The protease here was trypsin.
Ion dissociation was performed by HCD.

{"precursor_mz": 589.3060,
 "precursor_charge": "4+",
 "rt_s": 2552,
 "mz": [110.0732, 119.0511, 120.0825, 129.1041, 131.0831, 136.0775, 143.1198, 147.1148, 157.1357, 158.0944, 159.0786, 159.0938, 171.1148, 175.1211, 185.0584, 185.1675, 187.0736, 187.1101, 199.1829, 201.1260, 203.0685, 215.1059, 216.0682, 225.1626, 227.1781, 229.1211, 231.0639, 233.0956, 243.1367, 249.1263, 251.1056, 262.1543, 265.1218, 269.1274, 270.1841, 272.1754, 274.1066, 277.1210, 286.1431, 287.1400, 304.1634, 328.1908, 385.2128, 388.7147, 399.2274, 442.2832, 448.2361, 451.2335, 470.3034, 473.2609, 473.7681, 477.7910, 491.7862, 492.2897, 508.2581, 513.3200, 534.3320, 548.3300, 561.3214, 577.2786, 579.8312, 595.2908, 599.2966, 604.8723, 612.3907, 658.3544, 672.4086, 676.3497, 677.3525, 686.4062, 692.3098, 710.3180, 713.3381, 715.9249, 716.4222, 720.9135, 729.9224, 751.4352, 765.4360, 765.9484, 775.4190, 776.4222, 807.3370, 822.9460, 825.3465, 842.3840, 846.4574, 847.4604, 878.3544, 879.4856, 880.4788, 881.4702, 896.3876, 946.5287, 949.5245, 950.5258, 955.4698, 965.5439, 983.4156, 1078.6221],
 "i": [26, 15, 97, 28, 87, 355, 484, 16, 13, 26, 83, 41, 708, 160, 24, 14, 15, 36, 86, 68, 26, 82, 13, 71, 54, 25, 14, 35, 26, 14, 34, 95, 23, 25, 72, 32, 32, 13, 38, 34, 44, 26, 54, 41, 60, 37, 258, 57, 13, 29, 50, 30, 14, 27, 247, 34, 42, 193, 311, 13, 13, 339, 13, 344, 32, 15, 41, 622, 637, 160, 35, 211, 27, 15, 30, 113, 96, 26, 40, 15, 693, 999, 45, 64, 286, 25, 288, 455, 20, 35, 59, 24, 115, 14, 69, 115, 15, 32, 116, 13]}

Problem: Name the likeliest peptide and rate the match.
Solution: SGAAARGRAALLLYSADDSGFER - almost certain, 98%

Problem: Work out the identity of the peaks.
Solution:
* 120.08 = immonium F
* 136.08 = immonium Y
* 158.09 = y1-17
* 175.12 = y1
* 243.14 = b8^3+
* 249.13 = b6-17^2+
* 269.13 = b4-18
* 274.11 = SAD internal
* 287.14 = b4
* 304.16 = y2
* 328.19 = b11^3+
* 451.23 = y3
* 491.79 = b11^2+
* 508.26 = y4
* 548.33 = b12^2+
* 577.28 = y5-18
* 595.29 = y5
* 604.87 = b13^2+
* 686.41 = b14^2+
* 692.31 = y6-18
* 710.32 = y6
* 720.91 = b15-18^2+
* 729.92 = b15^2+
* 765.44 = b16^2+
* 807.34 = y7-18
* 822.95 = b17^2+
* 825.35 = y7
* 880.48 = b18^2+
* 896.39 = y8
* 965.54 = b11-17
* 983.42 = y9
* 1078.62 = b12-17

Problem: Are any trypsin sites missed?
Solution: 2, on the C-terminal side of R6 and R8.

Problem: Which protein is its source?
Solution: Interleukin-17 receptor C (IL17RC, Q8NAC3), residues 577 to 599.

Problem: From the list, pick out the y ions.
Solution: y1, y2, y3, y4, y5, y6, y7, y8 and y9.